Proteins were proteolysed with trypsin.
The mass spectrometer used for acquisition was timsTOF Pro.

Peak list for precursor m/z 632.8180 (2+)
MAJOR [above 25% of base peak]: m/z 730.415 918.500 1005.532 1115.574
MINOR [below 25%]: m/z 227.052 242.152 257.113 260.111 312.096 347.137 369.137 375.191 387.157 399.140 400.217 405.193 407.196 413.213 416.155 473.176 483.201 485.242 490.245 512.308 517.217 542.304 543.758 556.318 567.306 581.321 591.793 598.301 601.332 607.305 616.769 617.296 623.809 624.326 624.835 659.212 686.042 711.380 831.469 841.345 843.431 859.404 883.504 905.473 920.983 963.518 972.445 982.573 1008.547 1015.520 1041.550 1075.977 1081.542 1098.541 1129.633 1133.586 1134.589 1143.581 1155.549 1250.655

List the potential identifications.
MQSSTPLIMEK (confidence 99%)

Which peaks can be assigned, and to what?
260.111 b2; 347.137 b3; 407.196 y3; 416.155 b4-H2O; 517.217 b5-H2O; 567.306 y10++; 623.809 prec-H2O++; 730.415 y6; 831.469 y7; 918.500 y8; 972.445 b9-NH3; 1005.532 y9; 1115.574 y10-H2O; 1133.586 y10; 1134.589 y10 iso1

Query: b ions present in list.
b2 and b3.

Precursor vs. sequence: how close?
Theory gives m/z 632.8174; the error is then +0.9 ppm.

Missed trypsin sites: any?
It has none.